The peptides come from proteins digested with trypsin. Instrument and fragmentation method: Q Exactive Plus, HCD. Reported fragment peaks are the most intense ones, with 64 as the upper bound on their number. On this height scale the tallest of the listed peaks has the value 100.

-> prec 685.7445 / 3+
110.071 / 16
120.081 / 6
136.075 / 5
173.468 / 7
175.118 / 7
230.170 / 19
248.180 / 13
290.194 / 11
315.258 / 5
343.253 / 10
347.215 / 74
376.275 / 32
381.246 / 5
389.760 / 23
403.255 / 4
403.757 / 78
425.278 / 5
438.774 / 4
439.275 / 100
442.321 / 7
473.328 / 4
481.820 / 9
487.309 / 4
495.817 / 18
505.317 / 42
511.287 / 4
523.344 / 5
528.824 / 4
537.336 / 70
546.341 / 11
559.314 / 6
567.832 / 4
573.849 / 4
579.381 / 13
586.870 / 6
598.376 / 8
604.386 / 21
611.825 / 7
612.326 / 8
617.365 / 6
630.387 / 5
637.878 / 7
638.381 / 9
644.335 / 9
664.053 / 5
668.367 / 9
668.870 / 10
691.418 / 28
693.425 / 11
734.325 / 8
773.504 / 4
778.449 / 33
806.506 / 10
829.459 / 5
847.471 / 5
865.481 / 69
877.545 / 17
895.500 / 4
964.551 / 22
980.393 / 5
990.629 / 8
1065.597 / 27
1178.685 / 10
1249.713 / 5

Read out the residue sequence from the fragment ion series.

Precursor: m/z 685.7445; charge: 3+; neutral mass: 2054.212 Da.

y series, C-terminal residue first, counted from water plus a proton (19.018):
y1 376.275: +357.257 = K(+229.16)
y2 505.317: +129.042 = E
y3 604.386: +99.069 = V
y4 691.418: +87.032 = S
y5 778.449: +87.031 = S
y6 865.481: +87.032 = S
y7 964.551: +99.070 = V
y8 1065.597: +101.046 = T
y9 1178.685: +113.088 = L/I
y10 1249.713: +71.028 = A
Remaining mass between the last y ion and MH+: 805.51 = an open gap

b series, reading in from the N-terminus, initial value a proton (1.007):
b1 343.253: +342.246 = L/I with the terminal +229.16
b2 442.321: +99.068 = V
b3 579.381: +137.060 = H
b4 693.425: +114.044 = N
b5 806.506: +113.081 = L/I
b6 877.545: +71.039 = A
b7 990.629: +113.084 = L/I

The matching sequence is (+229.16)-IVHNLAITVSSSVEK(+229.16), which has a calculated mass of 2054.214 Da. These steps cannot tell L from I.

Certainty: 99%
Annotation:
y1+: 376.28
y2+: 505.32
y3+: 604.39
y4+: 691.42
y5+: 778.45
y6+: 865.48
y7+: 964.55
y8+: 1065.60
y9+: 1178.69
y10+: 1249.71
b1+: 343.25
b2+: 442.32
b3+: 579.38
b3++: 290.19
b4+: 693.43
b4++: 347.22
b5+: 806.51
b5++: 403.76
b6+: 877.55
b6++: 439.28
b7+: 990.63
b7++: 495.82
b8++: 546.34
y2-H2O+: 487.31
y6-H2O+: 847.47
b8-H2O++: 537.34
b9-H2O++: 586.87
b10-H2O++: 630.39
a1+: 315.26
H immonium: 110.07
intact tag: 230.17